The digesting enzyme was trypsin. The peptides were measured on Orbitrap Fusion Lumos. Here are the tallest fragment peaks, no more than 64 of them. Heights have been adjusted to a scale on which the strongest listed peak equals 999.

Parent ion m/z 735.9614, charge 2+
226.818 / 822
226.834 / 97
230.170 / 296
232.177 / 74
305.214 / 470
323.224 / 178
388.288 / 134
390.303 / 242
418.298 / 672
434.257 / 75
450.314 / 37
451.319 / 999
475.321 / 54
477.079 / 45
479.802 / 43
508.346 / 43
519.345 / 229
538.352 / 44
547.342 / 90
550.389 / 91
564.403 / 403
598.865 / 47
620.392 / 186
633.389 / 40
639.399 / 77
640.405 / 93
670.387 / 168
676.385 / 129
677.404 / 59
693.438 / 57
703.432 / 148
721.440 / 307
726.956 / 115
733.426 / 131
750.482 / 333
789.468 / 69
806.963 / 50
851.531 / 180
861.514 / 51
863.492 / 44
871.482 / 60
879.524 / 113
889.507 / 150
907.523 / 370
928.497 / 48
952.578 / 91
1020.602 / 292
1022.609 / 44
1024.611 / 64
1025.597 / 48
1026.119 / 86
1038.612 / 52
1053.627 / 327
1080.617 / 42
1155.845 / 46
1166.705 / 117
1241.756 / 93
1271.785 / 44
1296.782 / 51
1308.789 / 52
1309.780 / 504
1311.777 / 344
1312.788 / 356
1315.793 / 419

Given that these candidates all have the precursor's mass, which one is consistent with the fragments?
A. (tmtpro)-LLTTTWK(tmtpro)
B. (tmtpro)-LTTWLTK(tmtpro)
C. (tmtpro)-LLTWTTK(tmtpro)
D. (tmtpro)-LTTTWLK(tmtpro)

Choose D, (tmtpro)-LTTTWLK(tmtpro).

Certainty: 99%
Interpreted peaks: whole tag 305.21 | a1 390.30 | b1 418.30 | y1 451.32 | b2 519.35 | y2 564.40 | b3 620.39 | b4-H2O 703.43 | b4 721.44 | precursor-H2O++ 726.96 | y3 750.48 | y4 851.53 | a5 879.52 | b5-H2O 889.51 | b5 907.52 | y5 952.58 | b6 1020.60 | y6 1053.63